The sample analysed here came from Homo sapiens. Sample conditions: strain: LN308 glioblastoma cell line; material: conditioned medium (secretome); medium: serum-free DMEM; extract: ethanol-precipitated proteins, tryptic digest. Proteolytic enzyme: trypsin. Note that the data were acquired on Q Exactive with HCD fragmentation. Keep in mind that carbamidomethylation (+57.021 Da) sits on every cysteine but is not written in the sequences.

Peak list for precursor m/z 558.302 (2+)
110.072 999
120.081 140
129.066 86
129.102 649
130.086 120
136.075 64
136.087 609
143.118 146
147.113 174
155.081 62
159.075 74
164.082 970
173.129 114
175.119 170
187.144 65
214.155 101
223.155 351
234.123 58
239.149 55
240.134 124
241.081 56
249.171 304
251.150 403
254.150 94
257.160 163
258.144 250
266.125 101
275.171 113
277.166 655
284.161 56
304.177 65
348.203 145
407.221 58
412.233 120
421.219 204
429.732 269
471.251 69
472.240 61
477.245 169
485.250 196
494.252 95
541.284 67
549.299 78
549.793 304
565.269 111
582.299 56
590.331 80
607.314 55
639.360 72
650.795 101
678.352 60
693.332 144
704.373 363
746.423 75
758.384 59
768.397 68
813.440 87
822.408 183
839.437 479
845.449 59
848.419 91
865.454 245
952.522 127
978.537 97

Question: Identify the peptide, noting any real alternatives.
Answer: (+26)-HLAELNHQK (confidence 0.85)

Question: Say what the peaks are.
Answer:
  110.072 immonium H
  129.102 y1-H2O+
  130.086 y1-NH3+
  136.087 a1+
  147.113 y1+
  164.082 b1+
  249.171 a2+
  257.160 y2-H2O+
  258.144 y2-NH3+
  266.125 HQ internal
  275.171 y2+
  277.166 b2+
  348.203 b3+
  412.233 y3+
  421.219 b7++
  477.245 b4+
  485.250 b8++
  549.299 prec-H2O++
  549.793 prec-NH3++
  590.331 b5+
  639.360 y5+
  704.373 b6+
  768.397 y6+
  822.408 y7-NH3+
  839.437 y7+
  952.522 y8+

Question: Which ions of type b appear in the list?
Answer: b1, b2, b3, b4, b5, b6, b7 and b8.

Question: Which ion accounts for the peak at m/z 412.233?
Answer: Peak at m/z 412.233, assigned y3+: the last 3 residues (HQK), charge 1+.